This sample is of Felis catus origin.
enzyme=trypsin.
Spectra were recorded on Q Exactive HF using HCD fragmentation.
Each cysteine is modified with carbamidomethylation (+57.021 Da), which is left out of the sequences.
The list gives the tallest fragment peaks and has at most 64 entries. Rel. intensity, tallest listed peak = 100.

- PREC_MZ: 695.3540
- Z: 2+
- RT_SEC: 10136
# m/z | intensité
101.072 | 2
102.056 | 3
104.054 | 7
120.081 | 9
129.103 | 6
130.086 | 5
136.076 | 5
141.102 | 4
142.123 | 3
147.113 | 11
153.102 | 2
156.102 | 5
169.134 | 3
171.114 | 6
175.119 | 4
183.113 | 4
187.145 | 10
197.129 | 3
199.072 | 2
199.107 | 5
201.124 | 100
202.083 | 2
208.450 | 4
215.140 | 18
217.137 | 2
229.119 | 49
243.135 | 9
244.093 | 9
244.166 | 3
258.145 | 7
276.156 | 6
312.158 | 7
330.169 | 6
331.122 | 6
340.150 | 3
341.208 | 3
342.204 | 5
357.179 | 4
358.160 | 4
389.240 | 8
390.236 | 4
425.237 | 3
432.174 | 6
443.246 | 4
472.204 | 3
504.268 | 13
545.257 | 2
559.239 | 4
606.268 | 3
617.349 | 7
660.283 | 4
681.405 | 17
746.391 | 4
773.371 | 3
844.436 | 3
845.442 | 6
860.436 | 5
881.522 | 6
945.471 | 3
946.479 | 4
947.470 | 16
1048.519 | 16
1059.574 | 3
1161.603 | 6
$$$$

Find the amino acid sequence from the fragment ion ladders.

Precursor neutral mass is 1388.693 Da (m/z 695.3540, charge state 2+).

Take water plus a proton (19.018) as the start and read the y series from the C-terminus:
y1 147.113: +128.095 = K
y2 276.156: +129.043 = E
y3 389.240: +113.084 = L/I
y4 504.268: +115.028 = D
y5 617.349: +113.081 = L/I
y6 746.391: +129.042 = E
y7 860.436: +114.045 = N
y8 947.470: +87.034 = S
y9 1048.519: +101.049 = T
y10 1161.603: +113.084 = L/I
Between the last y ion and the whole peptide (MH+): 228.10 = a gap that could be D + L/I, or E + V, or M + P, or N + N

For the b series, read from the N-terminus and start from a proton (1.007):
b2 229.119: +228.112 = a gap that could be D + L/I, or E + V, or M + P
b3 342.204: +113.085 = L/I
b 773.371: +431.167 = a gap, left open

Together the steps give {228.112}LTSNELDLEK, with each open stretch written as its mass. Each L may be isoleucine.

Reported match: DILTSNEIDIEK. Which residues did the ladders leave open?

DI accounts for the 228.112 gap (calc. 228.111).
Whole peptide: calculated 1388.703 Da, measured 1388.693.

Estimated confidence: confident, 99%
Matched peaks: y1 (147.11) | y2 (276.16) | y3 (389.24) | y4 (504.27) | y5 (617.35) | y6 (746.39) | y7 (860.44) | y8 (947.47) | y9 (1048.52) | y10 (1161.60) | b2 (229.12) | b3 (342.20) | b7 (773.37) | y1-H2O (129.10) | y1-NH3 (130.09) | y2-H2O (258.15) | b4-H2O (425.24) | a2 (201.12) | internal LT-CO (187.15) | internal LT-H2O (197.13) | internal SN (202.08) | internal LT (215.14) | internal EI (243.14) | internal NE (244.09) | internal EID-H2O (340.15) | internal NEI (357.18) | internal EID (358.16) | internal TSNE (432.17) | internal NEID (472.20) | imm(E) (102.06)